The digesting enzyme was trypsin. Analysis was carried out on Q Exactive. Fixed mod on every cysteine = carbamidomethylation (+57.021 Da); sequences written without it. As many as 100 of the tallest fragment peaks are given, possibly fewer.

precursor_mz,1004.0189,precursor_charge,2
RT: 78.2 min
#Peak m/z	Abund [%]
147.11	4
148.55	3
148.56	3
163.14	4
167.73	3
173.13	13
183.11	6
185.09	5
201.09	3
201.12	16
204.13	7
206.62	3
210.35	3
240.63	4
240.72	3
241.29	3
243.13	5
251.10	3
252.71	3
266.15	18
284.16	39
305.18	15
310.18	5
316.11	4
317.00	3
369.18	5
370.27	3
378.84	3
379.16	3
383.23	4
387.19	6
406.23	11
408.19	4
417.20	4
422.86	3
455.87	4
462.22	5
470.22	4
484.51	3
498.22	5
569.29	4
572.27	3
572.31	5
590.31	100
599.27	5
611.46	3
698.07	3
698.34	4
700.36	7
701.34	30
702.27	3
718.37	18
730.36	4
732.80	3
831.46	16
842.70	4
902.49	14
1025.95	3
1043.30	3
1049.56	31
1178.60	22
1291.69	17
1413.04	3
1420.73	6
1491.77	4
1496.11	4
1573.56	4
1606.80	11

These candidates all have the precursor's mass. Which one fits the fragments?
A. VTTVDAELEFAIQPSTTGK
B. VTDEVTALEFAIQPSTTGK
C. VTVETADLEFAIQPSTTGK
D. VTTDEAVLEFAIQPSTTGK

VTTVDAELEFAIQPSTTGK, candidate A. Matching the b and y ions to the spectrum gives 15 for A, 12 for B, 12 for C and 13 for D.

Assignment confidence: 99%
Marked peaks:
y1: 147.11
a2: 173.13
b2-H2O: 183.11
int PS: 185.09
int AE: 201.09
b2: 201.12
y2: 204.13
int EL: 243.13
b3-H2O: 284.16
y3: 305.18
int DAE: 316.11
b4-H2O: 383.23
int TVDA: 387.19
y4: 406.23
int TTVD: 417.20
b6-H2O: 569.29
y6-H2O: 572.31
y6: 590.31
b7-H2O: 698.34
y7-H2O: 700.36
y7-NH3: 701.34
y7: 718.37
y8: 831.46
y9: 902.49
y10: 1049.56
y11: 1178.60
y12: 1291.69
y13: 1420.73
y14: 1491.77
y15: 1606.80